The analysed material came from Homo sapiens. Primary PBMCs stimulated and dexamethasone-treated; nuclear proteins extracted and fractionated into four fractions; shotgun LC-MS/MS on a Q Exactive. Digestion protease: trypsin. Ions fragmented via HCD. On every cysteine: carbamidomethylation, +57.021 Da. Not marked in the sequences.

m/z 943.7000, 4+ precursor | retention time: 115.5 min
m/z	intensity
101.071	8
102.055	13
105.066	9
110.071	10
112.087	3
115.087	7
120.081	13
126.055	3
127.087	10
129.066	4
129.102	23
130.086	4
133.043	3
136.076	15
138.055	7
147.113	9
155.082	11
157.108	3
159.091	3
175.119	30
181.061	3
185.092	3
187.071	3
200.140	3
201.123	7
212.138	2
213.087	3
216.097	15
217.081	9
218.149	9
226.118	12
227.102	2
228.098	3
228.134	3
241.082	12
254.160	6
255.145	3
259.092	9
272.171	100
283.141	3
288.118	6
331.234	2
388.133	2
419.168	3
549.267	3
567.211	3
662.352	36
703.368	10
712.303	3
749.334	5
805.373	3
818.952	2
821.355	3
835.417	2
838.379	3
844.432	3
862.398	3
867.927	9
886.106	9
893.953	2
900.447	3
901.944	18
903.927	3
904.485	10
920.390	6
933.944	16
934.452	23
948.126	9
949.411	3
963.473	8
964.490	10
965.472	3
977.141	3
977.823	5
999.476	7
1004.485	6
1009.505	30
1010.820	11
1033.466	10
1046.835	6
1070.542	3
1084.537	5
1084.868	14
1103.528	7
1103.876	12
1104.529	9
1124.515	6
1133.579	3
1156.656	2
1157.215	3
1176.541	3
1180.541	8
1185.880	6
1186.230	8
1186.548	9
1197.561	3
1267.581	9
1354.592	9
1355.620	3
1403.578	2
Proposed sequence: SQSCGPQPSWGASCPELRPHVEPRPLPSFCPPR isolated at M+1 [90%]
Chemical formula: C163H248N50O48S3
Matched intensity: 42%
Bond coverage: 11 of 32
Species: Homo sapiens
Observed mass: 3770.771 Da (M+1 peak)
Order taken from the database: S1-Q2, S3-C4, P6-Q7, G11-E22, P23-R24, P25-P31
Fragment assignments: Imm-Q = 101.071; Imm-E = 102.055; Imm-H = 110.071; Imm-R-17 = 112.087; Imm-F = 120.081; Imm-C(cam) = 133.043; y1-18 = 157.108; Imm-W = 159.091; y1 = 175.119; b2 = 216.097; y2-18 = 254.160; y2-17 = 255.145; y2 = 272.171; internal GPQ = 283.141; y11^2 = 662.352; y23^3 = 886.106; y24^3 = 948.126; y25^3 = 977.141; y26^3 = 1009.505; b19-17^2 = 1033.466; y9 = 1070.542; y28^3 = 1084.537; y28^3 iso1 = 1084.868; y29^3 = 1103.528; y31^3 = 1185.880